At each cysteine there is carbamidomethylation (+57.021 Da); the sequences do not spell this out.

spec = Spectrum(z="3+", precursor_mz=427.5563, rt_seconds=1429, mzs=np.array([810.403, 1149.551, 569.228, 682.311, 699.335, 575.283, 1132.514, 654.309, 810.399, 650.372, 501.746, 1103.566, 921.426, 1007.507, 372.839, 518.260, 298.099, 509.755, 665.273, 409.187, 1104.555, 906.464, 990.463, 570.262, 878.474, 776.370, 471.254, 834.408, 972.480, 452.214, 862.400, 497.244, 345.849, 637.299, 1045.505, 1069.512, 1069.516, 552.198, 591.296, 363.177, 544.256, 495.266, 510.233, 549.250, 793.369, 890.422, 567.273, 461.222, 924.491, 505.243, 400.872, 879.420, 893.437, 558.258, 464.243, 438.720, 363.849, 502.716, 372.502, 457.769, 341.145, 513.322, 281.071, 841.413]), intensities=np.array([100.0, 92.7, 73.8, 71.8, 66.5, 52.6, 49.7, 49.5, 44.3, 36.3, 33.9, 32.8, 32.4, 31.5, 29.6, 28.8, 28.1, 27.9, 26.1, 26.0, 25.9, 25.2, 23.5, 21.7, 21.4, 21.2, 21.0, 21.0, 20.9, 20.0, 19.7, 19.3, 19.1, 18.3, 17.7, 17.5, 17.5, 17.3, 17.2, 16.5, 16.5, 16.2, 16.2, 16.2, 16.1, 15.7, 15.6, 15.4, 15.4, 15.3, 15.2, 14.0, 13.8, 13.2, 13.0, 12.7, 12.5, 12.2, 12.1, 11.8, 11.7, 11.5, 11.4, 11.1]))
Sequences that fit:
  CHRDIKPQNL	50%
  CHRDLKPQNL	50%
The I/L forms fit the peaks equally well.
Precursor neutral mass: 1279.647 Da
What each peak is (first sequence):
810.403	b6
1149.551	b9
569.228	b4
682.311	b5
575.283	b9^2+
1132.514	b9-NH3
518.260	b8^2+
298.099	b2
509.755	b8-NH3^2+
665.273	b5-NH3
471.254	y4
552.198	b4-NH3
793.369	b6-NH3
890.422	b7-NH3

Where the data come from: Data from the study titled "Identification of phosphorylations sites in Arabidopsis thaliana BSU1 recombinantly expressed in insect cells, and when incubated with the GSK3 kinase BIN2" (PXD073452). Source species: Arabidopsis thaliana. The proteins were cleaved with chymotrypsin.